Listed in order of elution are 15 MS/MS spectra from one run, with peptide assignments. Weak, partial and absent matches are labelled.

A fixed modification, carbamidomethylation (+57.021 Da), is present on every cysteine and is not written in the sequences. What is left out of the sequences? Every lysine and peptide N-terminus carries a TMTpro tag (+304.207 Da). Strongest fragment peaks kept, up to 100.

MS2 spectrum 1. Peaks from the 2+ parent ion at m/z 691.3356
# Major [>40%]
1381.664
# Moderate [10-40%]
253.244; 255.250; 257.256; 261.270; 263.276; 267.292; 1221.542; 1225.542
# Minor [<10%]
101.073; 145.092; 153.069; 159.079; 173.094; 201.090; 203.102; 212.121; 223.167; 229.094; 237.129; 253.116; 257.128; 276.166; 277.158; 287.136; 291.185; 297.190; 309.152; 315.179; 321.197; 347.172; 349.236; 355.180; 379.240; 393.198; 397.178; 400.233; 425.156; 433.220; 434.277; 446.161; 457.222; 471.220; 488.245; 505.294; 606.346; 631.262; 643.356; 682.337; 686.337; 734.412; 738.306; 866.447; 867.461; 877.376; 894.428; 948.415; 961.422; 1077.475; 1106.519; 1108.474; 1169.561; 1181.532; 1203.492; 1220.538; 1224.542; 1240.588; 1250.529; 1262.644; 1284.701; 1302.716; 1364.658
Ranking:
  EATQCPDTR, probability 75%
  anything else, probability 25%
Measured neutral mass: 1380.657 Da
Peak assignments:
276.166  y2
488.245  y4
877.376  y7
948.415  y8
505.294  b2
606.346  b3
734.412  b4
894.428  b5
1106.519  b7
471.220  y4-NH3
631.262  y5-NH3
682.337  prec-H2O^2
1381.664  prec

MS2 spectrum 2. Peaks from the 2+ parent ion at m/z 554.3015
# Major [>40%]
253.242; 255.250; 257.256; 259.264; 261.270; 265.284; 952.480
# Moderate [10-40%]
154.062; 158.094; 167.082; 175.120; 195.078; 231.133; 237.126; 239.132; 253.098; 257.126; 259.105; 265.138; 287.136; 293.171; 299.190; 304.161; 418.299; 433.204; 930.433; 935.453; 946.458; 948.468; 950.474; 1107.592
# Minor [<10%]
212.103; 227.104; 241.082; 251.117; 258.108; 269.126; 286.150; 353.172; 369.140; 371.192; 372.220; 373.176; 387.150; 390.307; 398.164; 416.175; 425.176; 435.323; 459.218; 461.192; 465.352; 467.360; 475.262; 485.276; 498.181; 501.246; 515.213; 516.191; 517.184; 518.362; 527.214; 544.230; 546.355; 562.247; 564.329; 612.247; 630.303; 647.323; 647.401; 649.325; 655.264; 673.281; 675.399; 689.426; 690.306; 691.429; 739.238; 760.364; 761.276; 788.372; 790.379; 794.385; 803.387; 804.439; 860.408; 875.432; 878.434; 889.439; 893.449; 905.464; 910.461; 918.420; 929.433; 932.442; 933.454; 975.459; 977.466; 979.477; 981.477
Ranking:
  LGAEEER, probability 50%
  anything else, probability 50%
Measured neutral mass: 1106.588 Da
Peak assignments:
175.120  y1
304.161  y2
433.204  y3
562.247  y4
690.306  y6
418.299  b1
546.355  b3
675.399  b4
804.439  b5
158.094  y1-NH3
286.150  y2-H2O
287.136  y2-NH3
416.175  y3-NH3
544.230  y4-H2O
673.281  y6-NH3
390.307  a1
518.362  a3
647.401  a4
1107.592  prec

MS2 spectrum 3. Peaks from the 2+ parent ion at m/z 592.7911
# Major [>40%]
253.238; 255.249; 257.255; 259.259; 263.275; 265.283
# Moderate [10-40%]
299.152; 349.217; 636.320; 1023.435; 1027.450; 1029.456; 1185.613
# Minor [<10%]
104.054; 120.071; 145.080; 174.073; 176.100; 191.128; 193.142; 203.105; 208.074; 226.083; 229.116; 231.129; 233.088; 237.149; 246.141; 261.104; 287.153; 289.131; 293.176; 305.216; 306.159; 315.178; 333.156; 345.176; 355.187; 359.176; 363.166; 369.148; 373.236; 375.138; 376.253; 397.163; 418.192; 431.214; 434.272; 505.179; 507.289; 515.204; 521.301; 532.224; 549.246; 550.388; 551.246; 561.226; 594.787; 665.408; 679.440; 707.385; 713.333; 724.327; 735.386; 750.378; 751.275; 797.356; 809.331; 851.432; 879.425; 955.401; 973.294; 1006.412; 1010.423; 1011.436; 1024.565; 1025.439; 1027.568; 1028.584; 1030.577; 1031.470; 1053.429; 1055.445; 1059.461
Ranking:
  AMENEMR, probability 60%
  anything else, probability 40%
Measured neutral mass: 1183.568 Da
Peak assignments:
306.159  y2
549.246  y4
809.331  y6
376.253  b1
507.289  b2
750.378  b4
879.425  b5
289.131  y2-NH3
532.224  y4-NH3
851.432  a5
104.054  imm M
305.216  tag ion

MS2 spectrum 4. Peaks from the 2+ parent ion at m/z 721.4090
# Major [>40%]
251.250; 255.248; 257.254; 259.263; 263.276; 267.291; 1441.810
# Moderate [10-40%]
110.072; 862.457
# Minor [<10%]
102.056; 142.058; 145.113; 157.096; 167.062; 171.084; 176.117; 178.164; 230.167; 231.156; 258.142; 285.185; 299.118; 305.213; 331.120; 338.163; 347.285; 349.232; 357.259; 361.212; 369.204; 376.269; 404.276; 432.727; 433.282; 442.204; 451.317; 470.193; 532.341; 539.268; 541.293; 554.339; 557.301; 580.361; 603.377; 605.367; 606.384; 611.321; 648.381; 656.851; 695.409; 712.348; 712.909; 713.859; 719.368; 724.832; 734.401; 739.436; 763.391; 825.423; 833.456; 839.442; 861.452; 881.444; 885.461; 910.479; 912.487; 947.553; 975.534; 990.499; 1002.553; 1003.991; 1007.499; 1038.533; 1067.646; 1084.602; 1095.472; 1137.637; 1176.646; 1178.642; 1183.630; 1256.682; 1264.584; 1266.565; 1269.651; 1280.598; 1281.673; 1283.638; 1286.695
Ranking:
  VGAAGSDEK, probability 45%
  anything else, probability 55%
Measured neutral mass: 1440.803 Da
Peak assignments:
451.317  y1
580.361  y2
839.442  y5
910.479  y6
1038.533  y8
532.341  b3
603.377  b4
862.457  b7
1441.810  prec
102.056  imm E
305.213  tag ion

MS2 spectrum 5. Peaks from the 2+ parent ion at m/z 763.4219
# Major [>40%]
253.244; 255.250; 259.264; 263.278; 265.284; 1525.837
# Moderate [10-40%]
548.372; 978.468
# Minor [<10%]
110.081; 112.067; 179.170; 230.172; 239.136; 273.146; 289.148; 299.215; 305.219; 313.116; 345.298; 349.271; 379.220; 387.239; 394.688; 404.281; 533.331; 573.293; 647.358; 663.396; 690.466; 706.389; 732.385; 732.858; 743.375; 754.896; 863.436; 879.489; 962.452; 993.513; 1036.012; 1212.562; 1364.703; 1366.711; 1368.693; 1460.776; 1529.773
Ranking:
  VENSEDPK, probability 65%
  anything else, probability 35%
Measured neutral mass: 1524.829 Da
Peak assignments:
548.372  y2
663.396  y3
993.513  y6
404.281  b1
533.331  b2
647.358  b3
863.436  b5
978.468  b6
754.896  prec-NH3^2
1525.837  prec

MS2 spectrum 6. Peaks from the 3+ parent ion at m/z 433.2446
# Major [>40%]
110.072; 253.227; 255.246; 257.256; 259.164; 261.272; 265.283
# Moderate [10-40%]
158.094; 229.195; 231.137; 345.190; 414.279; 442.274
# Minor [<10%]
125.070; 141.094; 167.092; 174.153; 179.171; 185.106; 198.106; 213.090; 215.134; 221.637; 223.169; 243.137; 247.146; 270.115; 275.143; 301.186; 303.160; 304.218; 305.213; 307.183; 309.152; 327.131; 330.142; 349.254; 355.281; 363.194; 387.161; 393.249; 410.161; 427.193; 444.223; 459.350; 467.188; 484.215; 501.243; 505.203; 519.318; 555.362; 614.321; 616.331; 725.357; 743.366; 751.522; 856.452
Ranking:
  HIEIGPDGR, probability 70%
  anything else, probability 30%
Measured neutral mass: 1296.712 Da
Peak assignments:
444.223  y4
501.243  y5
614.321  y6
743.366  y7
856.452  y8
442.274  b1
221.637  b1^2
555.362  b2
158.094  y1-NH3
330.142  y3-NH3
427.193  y4-NH3
484.215  y5-NH3
725.357  y7-H2O
414.279  a1
327.131  int. GPDG
110.072  imm H
305.213  tag ion

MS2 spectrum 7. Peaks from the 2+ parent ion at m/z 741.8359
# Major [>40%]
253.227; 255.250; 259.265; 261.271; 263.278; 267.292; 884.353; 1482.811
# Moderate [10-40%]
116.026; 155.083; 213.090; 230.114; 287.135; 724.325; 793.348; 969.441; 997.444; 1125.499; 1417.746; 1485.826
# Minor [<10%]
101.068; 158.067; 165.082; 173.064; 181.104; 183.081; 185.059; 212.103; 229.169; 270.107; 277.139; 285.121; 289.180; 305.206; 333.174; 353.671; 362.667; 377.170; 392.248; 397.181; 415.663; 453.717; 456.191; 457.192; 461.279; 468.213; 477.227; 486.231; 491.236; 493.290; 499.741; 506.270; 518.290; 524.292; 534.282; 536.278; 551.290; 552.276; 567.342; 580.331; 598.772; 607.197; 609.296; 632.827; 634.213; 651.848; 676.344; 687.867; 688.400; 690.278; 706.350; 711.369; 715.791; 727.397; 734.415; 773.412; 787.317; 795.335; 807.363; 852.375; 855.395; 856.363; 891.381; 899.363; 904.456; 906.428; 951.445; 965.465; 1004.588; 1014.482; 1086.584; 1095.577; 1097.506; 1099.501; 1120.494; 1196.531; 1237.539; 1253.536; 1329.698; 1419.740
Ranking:
  SCGDCIQAGPN, probability 99%
Modifications: only the fixed ones
Molecular formula: C52[13C]7H96N16[15N]2O22S2
Calculated monoisotopic mass: 1481.6564 Da
Intensity explained: 23%
Bonds covered: 9 of 10
Measured neutral mass: 1481.657 Da
Peak assignments:
230.114  y2
287.135  y3
486.231  y5
392.248  b1
552.276  b2
609.296  b3
724.325  b4
884.353  b5
997.444  b6
1125.499  b7
1196.531  b8
1253.536  b9
212.103  y2-H2O
213.090  y2-NH3
270.107  y3-NH3
856.363  y8-H2O
524.292  a2
969.441  a6
1097.506  a7

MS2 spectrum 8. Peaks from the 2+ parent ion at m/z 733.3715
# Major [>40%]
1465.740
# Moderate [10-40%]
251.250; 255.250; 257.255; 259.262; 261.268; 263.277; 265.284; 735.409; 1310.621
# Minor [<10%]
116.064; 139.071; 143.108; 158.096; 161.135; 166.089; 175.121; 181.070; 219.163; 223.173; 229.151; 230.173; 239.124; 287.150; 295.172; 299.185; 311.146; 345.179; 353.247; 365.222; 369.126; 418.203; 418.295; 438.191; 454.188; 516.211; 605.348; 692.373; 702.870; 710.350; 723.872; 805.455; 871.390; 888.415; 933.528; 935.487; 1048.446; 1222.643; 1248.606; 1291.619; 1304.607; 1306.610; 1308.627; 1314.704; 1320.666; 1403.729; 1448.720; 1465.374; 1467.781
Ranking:
  ICNLQDNER, probability 90%
Modifications: only the fixed ones
Molecular formula: C53[13C]7H101N17[15N]2O21S
Calculated monoisotopic mass: 1464.7316 Da
Intensity explained: 26%
Bonds covered: 7 of 8
Measured neutral mass: 1464.728 Da
Peak assignments:
175.121  y1
418.203  y3
888.415  y7
1048.446  y8
418.295  b1
692.373  b3
805.455  b4
933.528  b5
1291.619  b8
516.211  y4-NH3
871.390  y7-NH3
1465.740  prec

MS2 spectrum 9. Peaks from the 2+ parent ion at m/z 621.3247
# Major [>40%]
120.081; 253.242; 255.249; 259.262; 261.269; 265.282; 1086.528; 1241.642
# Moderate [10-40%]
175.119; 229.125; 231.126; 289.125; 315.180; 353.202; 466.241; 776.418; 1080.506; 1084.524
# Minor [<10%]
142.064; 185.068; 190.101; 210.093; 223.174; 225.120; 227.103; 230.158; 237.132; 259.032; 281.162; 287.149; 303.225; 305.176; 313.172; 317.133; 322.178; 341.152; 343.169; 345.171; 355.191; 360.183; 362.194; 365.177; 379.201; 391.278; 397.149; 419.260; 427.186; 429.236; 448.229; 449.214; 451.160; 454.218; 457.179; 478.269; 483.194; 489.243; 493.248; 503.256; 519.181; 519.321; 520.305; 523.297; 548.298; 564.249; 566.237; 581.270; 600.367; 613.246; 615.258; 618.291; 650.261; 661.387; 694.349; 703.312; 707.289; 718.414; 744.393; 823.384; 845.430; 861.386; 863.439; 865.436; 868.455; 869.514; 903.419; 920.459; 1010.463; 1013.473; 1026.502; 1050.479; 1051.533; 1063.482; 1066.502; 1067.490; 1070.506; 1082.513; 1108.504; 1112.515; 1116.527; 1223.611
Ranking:
  NELDSGFR, probability 90%
Modifications: only the fixed ones
Molecular formula: C47[13C]7H85N13[15N]2O18
Calculated monoisotopic mass: 1240.6373 Da
Intensity explained: 26%
Bonds covered: 7 of 7
Measured neutral mass: 1240.635 Da
Peak assignments:
175.119  y1
466.241  y4
581.270  y5
694.349  y6
823.384  y7
419.260  b1
548.298  b2
661.387  b3
776.418  b4
863.439  b5
920.459  b6
448.229  y4-H2O
449.214  y4-NH3
564.249  y5-NH3
845.430  b5-H2O
520.305  a2
1241.642  prec
120.081  imm F

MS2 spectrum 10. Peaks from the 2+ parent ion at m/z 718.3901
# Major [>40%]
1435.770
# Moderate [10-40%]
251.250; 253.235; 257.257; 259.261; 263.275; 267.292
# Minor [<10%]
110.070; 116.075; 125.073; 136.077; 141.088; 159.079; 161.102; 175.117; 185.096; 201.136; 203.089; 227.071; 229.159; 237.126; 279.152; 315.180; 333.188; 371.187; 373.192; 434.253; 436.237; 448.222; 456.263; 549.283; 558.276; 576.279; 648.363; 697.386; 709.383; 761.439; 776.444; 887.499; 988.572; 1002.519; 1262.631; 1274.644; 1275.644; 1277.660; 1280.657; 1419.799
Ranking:
  EDVLVGADSAR, probability 90%
Modifications: only the fixed ones
Molecular formula: C54[13C]7H103N15[15N]2O22
Calculated monoisotopic mass: 1434.7639 Da
Intensity explained: 42%
Bonds covered: 8 of 10
Measured neutral mass: 1434.766 Da
Peak assignments:
175.117  y1
333.188  y3
448.222  y4
576.279  y6
887.499  y9
1002.519  y10
434.253  b1
549.283  b2
648.363  b3
761.439  b4
988.572  b7
315.180  y3-H2O
709.383  prec-H2O^2
1435.770  prec

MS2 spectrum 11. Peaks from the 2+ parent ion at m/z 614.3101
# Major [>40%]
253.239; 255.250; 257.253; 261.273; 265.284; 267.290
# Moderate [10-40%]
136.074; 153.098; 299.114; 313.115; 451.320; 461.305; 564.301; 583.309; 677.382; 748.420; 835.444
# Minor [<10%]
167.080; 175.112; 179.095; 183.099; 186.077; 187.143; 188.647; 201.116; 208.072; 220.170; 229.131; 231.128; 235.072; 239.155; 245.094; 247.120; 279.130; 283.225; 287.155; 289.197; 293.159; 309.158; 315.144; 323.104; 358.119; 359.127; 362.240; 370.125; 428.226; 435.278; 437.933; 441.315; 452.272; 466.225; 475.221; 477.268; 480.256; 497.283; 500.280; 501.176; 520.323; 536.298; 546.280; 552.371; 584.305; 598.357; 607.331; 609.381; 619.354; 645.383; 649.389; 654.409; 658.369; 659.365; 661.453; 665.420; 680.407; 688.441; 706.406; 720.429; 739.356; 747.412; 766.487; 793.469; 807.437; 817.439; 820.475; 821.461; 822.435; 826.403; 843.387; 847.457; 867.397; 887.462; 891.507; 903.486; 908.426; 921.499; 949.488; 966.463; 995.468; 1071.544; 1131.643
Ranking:
  DGSLASNPY, probability 55%
  anything else, probability 45%
Measured neutral mass: 1226.606 Da
Peak assignments:
279.130  y2
477.268  b2
564.301  b3
677.382  b4
748.420  b5
835.444  b6
949.488  b7
546.280  b3-H2O
659.365  b4-H2O
817.439  b6-H2O
536.298  a3
649.389  a4
720.429  a5
921.499  a7
136.074  imm Y

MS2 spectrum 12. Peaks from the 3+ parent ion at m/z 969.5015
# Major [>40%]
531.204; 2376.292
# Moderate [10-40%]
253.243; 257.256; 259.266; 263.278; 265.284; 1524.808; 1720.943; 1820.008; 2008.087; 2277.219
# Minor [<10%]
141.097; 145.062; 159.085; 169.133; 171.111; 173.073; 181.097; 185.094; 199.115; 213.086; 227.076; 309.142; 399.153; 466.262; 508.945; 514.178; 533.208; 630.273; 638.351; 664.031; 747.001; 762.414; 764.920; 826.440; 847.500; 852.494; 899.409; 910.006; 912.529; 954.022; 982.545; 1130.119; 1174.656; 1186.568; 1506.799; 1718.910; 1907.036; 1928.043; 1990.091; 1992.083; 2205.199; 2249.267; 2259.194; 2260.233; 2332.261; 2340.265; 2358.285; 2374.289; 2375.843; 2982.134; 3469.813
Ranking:
  GGDNVSEEKPVVSTPTAVPDGEN, probability 90%
Modifications: only the fixed ones
Molecular formula: C111[13C]14H202N28[15N]4O46
Calculated monoisotopic mass: 2905.4802 Da
Intensity explained: 67%
Bonds covered: 7 of 22
Measured neutral mass: 2905.483 Da
Peak assignments:
531.204  y5
630.273  y6
899.409  y9
1186.568  y12
1524.808  b9
1720.943  b11
1820.008  b12
1907.036  b13
954.022  b13^2
2008.087  b14
2277.219  b17
2376.292  b18
514.178  y5-NH3
1506.799  b9-H2O
1990.091  b14-H2O
1130.119  b17-H2O^2
2358.285  b18-H2O
171.111  int. AV
185.094  int. PD-CO
213.086  int. PD
399.153  int. PDGE

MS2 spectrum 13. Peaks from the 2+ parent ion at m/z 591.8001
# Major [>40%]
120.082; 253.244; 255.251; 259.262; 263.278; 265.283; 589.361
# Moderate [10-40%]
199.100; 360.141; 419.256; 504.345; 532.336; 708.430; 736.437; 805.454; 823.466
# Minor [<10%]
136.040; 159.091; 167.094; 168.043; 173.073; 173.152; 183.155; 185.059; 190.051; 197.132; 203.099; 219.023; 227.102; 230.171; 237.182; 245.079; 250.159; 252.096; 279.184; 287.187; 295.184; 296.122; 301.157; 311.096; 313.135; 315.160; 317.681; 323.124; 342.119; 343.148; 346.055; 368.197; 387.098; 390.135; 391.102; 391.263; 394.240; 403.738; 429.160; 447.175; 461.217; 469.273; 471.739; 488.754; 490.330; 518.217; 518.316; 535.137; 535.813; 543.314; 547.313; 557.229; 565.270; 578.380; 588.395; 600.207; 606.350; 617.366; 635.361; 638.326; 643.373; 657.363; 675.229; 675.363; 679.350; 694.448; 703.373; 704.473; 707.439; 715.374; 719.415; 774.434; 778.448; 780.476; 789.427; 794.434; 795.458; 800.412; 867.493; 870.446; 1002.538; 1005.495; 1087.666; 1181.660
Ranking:
  NLGFSPED, probability 95%
Modifications: only the fixed ones
Molecular formula: C46[13C]7H80N10[15N]2O18
Calculated monoisotopic mass: 1181.5889 Da
Intensity explained: 30%
Bonds covered: 5 of 7
Measured neutral mass: 1181.586 Da
Peak assignments:
360.141  y3
447.175  y4
419.256  b1
532.336  b2
589.361  b3
736.437  b4
823.466  b5
245.079  y2-H2O
429.160  y4-H2O
719.415  b4-NH3
805.454  b5-H2O
391.263  a1
504.345  a2
120.082  imm F

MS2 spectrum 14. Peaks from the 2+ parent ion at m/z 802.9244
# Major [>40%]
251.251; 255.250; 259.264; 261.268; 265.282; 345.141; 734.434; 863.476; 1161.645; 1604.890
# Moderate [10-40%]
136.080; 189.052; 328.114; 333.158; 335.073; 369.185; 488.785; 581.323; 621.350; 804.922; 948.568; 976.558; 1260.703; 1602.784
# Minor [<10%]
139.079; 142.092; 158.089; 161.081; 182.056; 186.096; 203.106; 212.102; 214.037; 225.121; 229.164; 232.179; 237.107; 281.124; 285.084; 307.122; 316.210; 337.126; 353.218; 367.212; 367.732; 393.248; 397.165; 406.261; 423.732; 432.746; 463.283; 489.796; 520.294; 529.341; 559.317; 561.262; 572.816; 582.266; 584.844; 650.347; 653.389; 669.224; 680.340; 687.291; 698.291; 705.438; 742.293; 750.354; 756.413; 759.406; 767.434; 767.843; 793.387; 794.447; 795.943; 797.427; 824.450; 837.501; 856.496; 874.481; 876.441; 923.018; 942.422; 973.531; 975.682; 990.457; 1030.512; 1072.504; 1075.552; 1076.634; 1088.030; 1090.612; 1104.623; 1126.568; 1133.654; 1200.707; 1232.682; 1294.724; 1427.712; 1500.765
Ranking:
  TTNIELQGVPND, probability 99%
Modifications: only the fixed ones
Molecular formula: C62[13C]7H114N16[15N]2O25
Calculated monoisotopic mass: 1603.8378 Da
Intensity explained: 25%
Bonds covered: 8 of 11
Measured neutral mass: 1603.834 Da
Peak assignments:
345.141  y3
406.261  b1
621.350  b3
734.434  b4
863.476  b5
976.558  b6
1104.623  b7
1161.645  b8
1260.703  b9
328.114  y3-NH3
948.568  a6

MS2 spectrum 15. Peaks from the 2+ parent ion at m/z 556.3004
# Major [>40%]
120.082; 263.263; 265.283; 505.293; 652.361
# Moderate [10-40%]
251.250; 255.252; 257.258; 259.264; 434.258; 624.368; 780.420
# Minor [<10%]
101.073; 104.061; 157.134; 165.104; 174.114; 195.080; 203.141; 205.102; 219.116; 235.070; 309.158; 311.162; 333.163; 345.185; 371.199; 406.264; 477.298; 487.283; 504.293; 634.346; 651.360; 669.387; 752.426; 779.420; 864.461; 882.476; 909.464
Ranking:
  EAFQEAL, probability 90%
Modifications: only the fixed ones
Molecular formula: C44[13C]7H79N9[15N]2O16
Calculated monoisotopic mass: 1110.5882 Da
Intensity explained: 52%
Bonds covered: 5 of 6
Measured neutral mass: 1110.586 Da
Peak assignments:
203.141  y2
434.258  b1
505.293  b2
652.361  b3
780.420  b4
909.464  b5
487.283  b2-H2O
634.346  b3-H2O
406.264  a1
477.298  a2
624.368  a3
752.426  a4
120.082  imm F

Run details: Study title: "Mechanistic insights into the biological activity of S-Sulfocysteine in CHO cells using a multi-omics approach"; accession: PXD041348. Species sampled: Cricetulus griseus. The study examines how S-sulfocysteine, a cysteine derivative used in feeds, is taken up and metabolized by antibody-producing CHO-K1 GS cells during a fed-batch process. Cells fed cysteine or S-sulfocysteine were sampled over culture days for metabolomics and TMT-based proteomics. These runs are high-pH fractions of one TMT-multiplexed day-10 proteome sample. The sample: run type: fraction series; strain: CHO-K1 GS; material: cells; extract: tryptic peptides, high pH reversed-phase fraction; fraction: fraction 1. Digestion was done with trypsin. MS instrument: timsTOF Pro.